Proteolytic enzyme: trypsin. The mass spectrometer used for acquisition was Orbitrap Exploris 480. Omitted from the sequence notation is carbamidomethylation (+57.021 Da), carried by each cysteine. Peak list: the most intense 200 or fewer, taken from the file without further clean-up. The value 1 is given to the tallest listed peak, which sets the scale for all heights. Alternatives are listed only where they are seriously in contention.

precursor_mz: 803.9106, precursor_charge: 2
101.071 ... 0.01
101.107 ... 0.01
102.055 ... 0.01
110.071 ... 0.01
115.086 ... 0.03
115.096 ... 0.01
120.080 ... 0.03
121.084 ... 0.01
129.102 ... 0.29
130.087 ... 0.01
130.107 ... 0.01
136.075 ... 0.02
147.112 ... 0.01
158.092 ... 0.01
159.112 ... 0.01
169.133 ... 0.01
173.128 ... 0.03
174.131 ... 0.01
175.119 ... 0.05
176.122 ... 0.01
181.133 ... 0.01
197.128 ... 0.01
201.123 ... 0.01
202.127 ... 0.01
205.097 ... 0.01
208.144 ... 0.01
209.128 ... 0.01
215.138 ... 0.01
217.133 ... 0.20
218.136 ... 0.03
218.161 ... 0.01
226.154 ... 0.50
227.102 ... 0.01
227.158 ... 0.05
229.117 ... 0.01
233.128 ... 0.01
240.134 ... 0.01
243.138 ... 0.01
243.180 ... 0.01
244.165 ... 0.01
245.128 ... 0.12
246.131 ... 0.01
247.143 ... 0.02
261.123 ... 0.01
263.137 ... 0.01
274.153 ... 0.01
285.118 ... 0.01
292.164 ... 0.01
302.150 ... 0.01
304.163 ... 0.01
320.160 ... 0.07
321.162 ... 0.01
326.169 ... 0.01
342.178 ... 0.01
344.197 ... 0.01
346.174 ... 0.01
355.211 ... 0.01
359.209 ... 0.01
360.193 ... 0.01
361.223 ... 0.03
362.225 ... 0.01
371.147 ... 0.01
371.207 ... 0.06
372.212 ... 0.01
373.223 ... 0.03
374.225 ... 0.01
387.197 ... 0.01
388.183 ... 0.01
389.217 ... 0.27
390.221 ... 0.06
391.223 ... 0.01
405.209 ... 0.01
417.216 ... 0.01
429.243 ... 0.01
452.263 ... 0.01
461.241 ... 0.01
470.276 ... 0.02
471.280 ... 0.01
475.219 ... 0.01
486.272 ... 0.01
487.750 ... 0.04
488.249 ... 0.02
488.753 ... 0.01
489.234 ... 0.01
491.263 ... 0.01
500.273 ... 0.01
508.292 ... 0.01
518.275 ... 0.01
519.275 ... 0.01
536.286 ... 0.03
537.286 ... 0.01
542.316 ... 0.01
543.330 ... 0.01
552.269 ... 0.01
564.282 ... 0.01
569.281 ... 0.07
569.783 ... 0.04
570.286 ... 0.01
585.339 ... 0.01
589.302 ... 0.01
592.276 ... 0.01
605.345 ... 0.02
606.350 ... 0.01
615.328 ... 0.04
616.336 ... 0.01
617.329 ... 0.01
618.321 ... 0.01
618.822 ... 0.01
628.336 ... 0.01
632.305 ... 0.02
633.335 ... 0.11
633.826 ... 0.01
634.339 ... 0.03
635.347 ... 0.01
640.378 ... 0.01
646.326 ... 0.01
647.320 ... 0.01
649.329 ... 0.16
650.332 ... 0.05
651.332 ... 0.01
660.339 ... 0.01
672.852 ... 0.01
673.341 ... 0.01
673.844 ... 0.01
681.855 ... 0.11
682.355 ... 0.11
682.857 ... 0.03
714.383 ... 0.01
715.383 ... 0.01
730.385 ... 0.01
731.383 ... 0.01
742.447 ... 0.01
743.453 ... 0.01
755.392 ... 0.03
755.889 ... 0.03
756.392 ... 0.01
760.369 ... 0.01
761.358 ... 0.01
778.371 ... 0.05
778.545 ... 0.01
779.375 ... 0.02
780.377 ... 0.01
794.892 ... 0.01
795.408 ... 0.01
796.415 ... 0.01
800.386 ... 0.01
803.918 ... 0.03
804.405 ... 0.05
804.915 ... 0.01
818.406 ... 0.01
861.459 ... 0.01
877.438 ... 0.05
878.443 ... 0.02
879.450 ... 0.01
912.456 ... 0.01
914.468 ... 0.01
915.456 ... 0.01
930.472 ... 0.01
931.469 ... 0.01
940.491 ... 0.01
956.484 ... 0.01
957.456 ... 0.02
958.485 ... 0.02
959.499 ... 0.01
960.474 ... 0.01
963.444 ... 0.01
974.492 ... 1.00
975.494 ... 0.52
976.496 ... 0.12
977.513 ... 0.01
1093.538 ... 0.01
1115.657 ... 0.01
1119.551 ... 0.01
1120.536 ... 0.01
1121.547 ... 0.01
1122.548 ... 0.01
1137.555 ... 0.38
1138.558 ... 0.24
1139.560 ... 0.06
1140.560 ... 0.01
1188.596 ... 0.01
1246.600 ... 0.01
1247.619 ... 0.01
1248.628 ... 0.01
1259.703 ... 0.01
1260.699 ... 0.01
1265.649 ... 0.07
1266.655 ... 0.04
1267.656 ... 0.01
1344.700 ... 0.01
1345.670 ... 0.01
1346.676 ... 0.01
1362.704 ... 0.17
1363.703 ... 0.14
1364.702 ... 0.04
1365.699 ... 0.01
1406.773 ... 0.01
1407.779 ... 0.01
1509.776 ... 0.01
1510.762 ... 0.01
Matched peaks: y1 +R (175.119), y2 +E (304.163), y3 +T (405.209), y5 +PF (649.329), y6 +E (778.371), y7 +V (877.438), y8 +P (974.492), y8²⁺ (487.750), y9 +Y (1137.555), y9²⁺ (569.281), y10 +K (1265.649), y11 +P (1362.704), y11²⁺ (681.855), y12 +F (1509.776), y12²⁺ (755.392), b2 +PF (245.128), b3 +P (342.178), b4 +K (470.276), b5 +Y (633.335), b6 +P (730.385), y1-NH3 (158.092), y3-H2O (387.197), y3-NH3 (388.183), y5-NH3 (632.305), y8-H2O (956.484), y9-H2O (1119.551), y9-NH3 (1120.536), y10-NH3 (1248.628), y11-H2O (1344.700), y11-NH3 (1345.670), y11-H2O²⁺ (672.852), y11-NH3²⁺ (673.341), b4-H2O (452.263), b5-H2O (615.328), b8-H2O (940.491), a2 (217.133), a5 (605.345), p-NH3²⁺ (795.408), p²⁺ (803.918), internal-PV-CO (169.133), internal-PV (197.128), internal-VE-CO (201.123), internal-PK (226.154), internal-EP (227.102), internal-VE (229.117), internal-YP-CO (233.128), internal-YP (261.123), internal-KY (292.164), internal-PVE (326.169), internal-PFT (346.174), internal-YPV (360.193), internal-FPK (373.223), internal-PKY (389.217), internal-EPFT (475.219), internal-PKYP (486.272), internal-YPVE (489.234), internal-FPKY (536.286), internal-PKYPV (585.339), internal-PKYPVE (714.383), imm. K (101.107), imm. E (102.055), imm. F (120.080), imm. Y (136.075), imm. F+i (121.084), y1+i (176.122), internal-VE-CO+i (202.127), a2+i (218.136), internal-PK+i (227.158), b2+i (246.131), internal-FPK+i (374.225), internal-PKY+i (390.221), internal-PKY+2i (391.223), b4+i (471.280), y8²⁺+i (488.249), y8²⁺+2i (488.753), internal-FPKY+i (537.286), y9²⁺+i (569.783), y9²⁺+2i (570.286), a5+i (606.350), b5-H2O+i (616.336), b5+i (634.339), b5+2i (635.347), y5+i (650.332), y5+2i (651.332), y11-NH3²⁺+i (673.844), y11²⁺+i (682.355), y11²⁺+2i (682.857), internal-PKYPVE+i (715.383), b6+i (731.383), y12²⁺+i (755.889), y12²⁺+2i (756.392), y6+i (779.375), y6+2i (780.377), y7+i (878.443), y7+2i (879.450), y8+i (975.494), y8+2i (976.496), y9-NH3+i (1121.547), y9-NH3+2i (1122.548), y9+i (1138.558), y9+2i (1139.560), y9+3i (1140.560), y10+i (1266.655), y10+2i (1267.656), y11-NH3+i (1346.676), y11+i (1363.703), y11+2i (1364.702), y11+3i (1365.699)
Best hit: PFPKYPVEPFTER, 0.90
Modifications: none
Calculated monoisotopic mass: 1605.8191 Da
Cleavages seen: 11 of 12
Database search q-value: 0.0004
Observed mass: 1605.807 Da
Specificity: one end was not made by the enzyme